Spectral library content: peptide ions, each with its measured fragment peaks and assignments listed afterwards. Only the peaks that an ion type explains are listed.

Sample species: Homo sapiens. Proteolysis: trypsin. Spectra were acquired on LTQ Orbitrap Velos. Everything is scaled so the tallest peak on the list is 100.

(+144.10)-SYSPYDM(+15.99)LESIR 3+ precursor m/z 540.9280
- 482.237 | 100.0 b3,
- 617.362 | 60.2 y5,
- 464.225 | 59.8 b3-H2O,
- 504.283 | 56.5 y4,
- 175.119 | 55.8 y1,
- 136.076 | 42.6 immonium Y,
- 375.236 | 41.6 y3,
- 145.108 | 30.1 whole tag,
- 857.379 | 25.1 b6,
- 815.431 | 23.9 y7-CH4SO,
- 700.395 | 20.4 y6-CH4SO,
- 376.149 | 18.9 int PYD,
- 288.204 | 11.5 y2,
- 742.354 | 10.2 b5,
- 376.245 | 8.8 y3 isotope,
- 158.091 | 8.6 y1-NH3,
- 605.277 | 8.4 y10-NH3^2+,
- 764.401 | 7.8 y6,
- 232.142 | 7.8 b1
Confidence in the match: 0.99